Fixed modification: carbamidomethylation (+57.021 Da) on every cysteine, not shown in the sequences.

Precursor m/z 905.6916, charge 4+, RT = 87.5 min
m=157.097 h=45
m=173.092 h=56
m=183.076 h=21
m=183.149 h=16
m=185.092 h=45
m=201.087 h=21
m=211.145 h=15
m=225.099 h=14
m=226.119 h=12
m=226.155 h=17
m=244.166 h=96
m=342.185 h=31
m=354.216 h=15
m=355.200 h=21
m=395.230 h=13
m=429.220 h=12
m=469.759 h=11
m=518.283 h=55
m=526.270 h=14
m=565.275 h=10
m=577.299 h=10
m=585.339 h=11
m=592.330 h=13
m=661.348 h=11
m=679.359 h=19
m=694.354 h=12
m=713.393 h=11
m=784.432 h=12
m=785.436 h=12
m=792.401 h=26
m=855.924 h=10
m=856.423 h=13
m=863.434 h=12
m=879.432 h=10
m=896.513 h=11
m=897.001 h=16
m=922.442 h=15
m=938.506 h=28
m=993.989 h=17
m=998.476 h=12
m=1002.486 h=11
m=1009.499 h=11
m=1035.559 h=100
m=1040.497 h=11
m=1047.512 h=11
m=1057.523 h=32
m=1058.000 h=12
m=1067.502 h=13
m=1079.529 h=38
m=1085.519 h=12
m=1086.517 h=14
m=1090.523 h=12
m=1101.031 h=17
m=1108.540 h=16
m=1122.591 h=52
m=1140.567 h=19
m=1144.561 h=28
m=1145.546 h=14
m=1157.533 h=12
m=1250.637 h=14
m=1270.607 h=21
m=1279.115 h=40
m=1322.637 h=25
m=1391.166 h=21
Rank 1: no reliable match
Observed mass: 3618.737 Da

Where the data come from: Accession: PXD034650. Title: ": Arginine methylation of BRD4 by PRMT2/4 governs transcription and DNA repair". Taxonomy: Homo sapiens. Sample details: strain: HEK293T; material: Myc-BRD4 immunoprecipitate gel band; genotype: overexpression of Myc-BRD4. The proteins were cleaved with trypsin. MS/MS on Orbitrap Fusion Lumos, fragmentation by HCD.